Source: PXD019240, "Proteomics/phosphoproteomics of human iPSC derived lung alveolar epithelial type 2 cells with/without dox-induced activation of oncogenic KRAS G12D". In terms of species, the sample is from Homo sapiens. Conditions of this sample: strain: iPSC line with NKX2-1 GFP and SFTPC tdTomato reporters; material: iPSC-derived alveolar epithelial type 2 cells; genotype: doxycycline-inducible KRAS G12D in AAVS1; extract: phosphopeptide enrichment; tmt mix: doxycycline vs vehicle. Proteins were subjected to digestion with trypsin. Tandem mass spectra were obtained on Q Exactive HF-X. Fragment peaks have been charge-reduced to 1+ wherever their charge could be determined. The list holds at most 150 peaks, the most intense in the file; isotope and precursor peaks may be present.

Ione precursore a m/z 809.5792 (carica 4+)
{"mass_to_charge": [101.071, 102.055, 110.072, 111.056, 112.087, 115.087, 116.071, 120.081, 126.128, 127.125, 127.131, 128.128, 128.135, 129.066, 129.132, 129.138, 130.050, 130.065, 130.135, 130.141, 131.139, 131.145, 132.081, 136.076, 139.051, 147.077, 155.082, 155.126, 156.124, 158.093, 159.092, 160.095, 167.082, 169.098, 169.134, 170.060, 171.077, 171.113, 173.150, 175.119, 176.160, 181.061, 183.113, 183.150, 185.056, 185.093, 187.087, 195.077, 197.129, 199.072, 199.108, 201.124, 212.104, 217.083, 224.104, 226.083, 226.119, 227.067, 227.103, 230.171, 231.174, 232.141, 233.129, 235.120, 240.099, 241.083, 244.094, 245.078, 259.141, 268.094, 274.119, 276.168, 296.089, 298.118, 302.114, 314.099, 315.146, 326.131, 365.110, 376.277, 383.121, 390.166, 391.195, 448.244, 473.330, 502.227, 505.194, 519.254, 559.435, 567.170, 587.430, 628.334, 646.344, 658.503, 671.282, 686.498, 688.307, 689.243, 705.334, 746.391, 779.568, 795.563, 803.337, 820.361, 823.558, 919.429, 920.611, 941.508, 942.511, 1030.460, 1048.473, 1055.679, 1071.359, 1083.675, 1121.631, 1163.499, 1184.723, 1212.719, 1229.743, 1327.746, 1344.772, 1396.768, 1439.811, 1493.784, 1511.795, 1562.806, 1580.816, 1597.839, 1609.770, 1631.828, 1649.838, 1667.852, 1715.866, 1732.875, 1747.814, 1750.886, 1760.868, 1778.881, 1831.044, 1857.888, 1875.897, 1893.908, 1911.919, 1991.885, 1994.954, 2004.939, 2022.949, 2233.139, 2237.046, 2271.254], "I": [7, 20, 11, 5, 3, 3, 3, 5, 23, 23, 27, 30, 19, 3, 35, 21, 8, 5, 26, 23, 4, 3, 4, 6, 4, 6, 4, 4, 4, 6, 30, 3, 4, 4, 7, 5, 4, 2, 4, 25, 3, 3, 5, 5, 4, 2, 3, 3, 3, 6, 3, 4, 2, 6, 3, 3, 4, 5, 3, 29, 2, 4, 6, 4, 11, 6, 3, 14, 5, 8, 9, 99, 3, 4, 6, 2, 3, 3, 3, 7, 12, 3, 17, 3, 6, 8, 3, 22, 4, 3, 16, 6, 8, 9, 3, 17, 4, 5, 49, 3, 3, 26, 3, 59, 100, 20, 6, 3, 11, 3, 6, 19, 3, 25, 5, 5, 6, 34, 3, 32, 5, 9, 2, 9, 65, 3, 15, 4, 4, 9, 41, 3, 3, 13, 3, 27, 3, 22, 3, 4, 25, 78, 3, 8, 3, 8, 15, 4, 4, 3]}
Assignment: [TMT6plex]-K[TMT6plex]VHPYEDS[Phospho]DS[Phospho]S[Phospho]EDEVDWQDTR
Confidence: high
Next best: none close
Monoisotopic mass: 3234.2875 Da
Intensity explained: 65%
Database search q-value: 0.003
Residues the ladder does not order: S8-D9, S10-E12
Fragment ions: {"101.071": "imm. Q", "102.055": "imm. E", "110.072": "imm. H", "112.087": "imm. R-NH3", "126.128": "tag reporter", "127.125": "tag reporter", "127.131": "tag reporter", "128.128": "tag reporter", "128.135": "tag reporter", "129.132": "tag reporter", "129.138": "tag reporter", "130.135": "tag reporter", "130.141": "tag reporter", "131.139": "tag reporter", "131.145": "tag reporter", "136.076": "imm. Y", "158.093": "y1-NH3", "159.092": "imm. W", "160.095": "imm. W isotope", "175.119": "y1", "199.072": "internal DT-H2O", "217.083": "internal DT", "227.067": "internal ED-H2O", "230.171": "whole tag", "231.174": "whole tag isotope", "235.120": "internal HP", "244.094": "internal QD", "245.078": "internal ED", "259.141": "y2-NH3", "274.119": "internal DW-CO", "276.168": "y2", "302.114": "internal DW", "315.146": "internal WQ", "390.166": "internal PYE", "391.195": "y3", "502.227": "y4-NH3", "505.194": "internal PYED", "519.254": "y4", "559.435": "a1", "587.430": "b1", "658.503": "a2", "686.498": "b2", "688.307": "y5-NH3", "705.334": "y5", "795.563": "a3", "803.337": "y6-NH3", "820.361": "y6", "823.558": "b3", "919.429": "y7", "920.611": "b4", "1030.460": "y8-H2O", "1048.473": "y8", "1055.679": "a5", "1083.675": "b5", "1163.499": "y9", "1184.723": "a6", "1212.719": "b6", "1327.746": "b7", "1396.768": "b8-H3PO4", "1511.795": "b9-H3PO4", "1609.770": "b9"}